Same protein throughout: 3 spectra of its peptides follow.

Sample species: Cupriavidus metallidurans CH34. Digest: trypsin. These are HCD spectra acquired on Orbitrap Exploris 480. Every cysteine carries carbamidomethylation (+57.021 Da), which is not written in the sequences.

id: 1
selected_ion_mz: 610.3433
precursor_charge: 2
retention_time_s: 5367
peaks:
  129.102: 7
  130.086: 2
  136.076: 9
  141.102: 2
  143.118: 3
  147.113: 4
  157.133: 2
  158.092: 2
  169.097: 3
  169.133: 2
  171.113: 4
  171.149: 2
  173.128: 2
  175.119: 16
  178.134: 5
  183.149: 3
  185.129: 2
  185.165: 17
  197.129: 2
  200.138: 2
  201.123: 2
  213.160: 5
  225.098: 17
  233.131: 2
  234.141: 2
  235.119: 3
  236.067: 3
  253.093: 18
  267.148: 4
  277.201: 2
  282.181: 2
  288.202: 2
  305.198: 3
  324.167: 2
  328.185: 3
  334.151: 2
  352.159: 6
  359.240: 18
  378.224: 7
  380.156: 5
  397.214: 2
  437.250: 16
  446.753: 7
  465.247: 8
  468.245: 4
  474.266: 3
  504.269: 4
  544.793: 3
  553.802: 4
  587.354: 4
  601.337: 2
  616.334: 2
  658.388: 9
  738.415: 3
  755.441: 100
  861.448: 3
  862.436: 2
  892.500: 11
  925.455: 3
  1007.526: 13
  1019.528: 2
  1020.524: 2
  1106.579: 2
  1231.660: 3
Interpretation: IVDHPALDAIR 0.99
Peaks accounted for:
141.102: int PA-CO
157.133: int AL-CO
158.092: y1-NH3
169.097: int PA
175.119: y1
185.129: int AL
185.165: a2
213.160: b2
225.098: int DH-CO
235.119: int HP
253.093: int DH
282.181: int PAL
288.202: y2
328.185: b3
352.159: int VDH
359.240: y3
378.224: y7 2+
437.250: a4
446.753: y8 2+
465.247: b4
468.245: int PALDA
474.266: y4
504.269: y9 2+
544.793: y10-H2O 2+
553.802: y10 2+
587.354: y5
601.337: parent-H2O 2+
658.388: y6
738.415: y7-NH3
755.441: y7
861.448: b8
892.500: y8
1007.526: y9

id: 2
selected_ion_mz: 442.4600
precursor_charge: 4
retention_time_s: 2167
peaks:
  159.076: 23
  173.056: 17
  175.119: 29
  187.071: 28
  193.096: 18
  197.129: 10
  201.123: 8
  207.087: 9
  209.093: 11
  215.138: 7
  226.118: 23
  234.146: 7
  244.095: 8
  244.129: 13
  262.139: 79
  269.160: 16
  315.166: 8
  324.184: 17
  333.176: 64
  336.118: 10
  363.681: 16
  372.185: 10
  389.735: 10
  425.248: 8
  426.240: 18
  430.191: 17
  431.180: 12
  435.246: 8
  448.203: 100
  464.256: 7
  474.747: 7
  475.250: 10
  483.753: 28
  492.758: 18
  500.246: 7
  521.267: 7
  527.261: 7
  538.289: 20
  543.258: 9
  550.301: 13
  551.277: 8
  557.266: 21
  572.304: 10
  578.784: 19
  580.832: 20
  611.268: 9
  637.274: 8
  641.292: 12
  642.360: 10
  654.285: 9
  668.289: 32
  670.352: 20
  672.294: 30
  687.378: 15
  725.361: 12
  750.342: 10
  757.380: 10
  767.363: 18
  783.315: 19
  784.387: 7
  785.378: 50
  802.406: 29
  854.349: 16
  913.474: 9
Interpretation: DGVRDELKAN[+0.9840]GYDADK 0.99
Peaks accounted for:
159.076: int AN[+0.9840]-CO
173.056: b2
187.071: int AN[+0.9840]
244.129: a3
262.139: y2
315.166: y3-H2O
333.176: y3
336.118: int N[+0.9840]GY
372.185: int KAN[+0.9840]G
430.191: y4-H2O
431.180: y4-NH3
448.203: y4
483.753: b9-H2O 2+
492.758: b9 2+
500.246: int VRDE
578.784: b11 2+
611.268: y5
654.285: b6-H2O
668.289: y6
672.294: b6
757.380: a7
767.363: b7-H2O
783.315: y7
785.378: b7
854.349: y8
913.474: b8

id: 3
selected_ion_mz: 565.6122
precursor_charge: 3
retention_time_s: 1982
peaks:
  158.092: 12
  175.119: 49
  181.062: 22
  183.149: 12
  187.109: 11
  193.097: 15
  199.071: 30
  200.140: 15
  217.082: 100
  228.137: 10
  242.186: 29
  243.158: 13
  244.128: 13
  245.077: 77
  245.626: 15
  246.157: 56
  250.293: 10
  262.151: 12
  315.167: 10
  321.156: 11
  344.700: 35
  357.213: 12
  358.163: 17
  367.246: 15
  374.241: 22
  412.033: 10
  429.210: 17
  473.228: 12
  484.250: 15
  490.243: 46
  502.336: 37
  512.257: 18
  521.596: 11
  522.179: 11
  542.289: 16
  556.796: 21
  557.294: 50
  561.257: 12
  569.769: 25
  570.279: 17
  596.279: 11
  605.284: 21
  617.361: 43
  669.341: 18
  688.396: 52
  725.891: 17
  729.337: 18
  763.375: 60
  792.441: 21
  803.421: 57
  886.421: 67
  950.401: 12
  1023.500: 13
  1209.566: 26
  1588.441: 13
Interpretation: DELKAN[+0.9840]GYDADKNLK 0.99
Peaks accounted for:
200.140: int KA
217.082: a2
242.186: y2-H2O
243.158: y4-NH3 2+
244.128: int DK
245.077: b2
315.167: int KAN[+0.9840]
344.700: y6 2+
357.213: y3-NH3
358.163: b3
374.241: y3
429.210: int ADKN
502.336: y4
512.257: y9 2+
557.294: b5
561.257: y10-NH3 2+
569.769: y10 2+
596.279: y11-H2O 2+
605.284: y11 2+
617.361: y5
669.341: y12 2+
688.396: y6
725.891: y13 2+
729.337: b7
803.421: y7
1023.500: y9
1209.566: y11

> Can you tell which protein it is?
ABC transporter, periplasmic substrate-binding protein (Rmet_1211, Q1LP29).

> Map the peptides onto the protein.
IVDHPALDAIR (36-46), DGVRDELKANGYDADK (47-62), DELKANGYDADKNLK (51-65).

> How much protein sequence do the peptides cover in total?
They cover 30 of 323 residues (9%).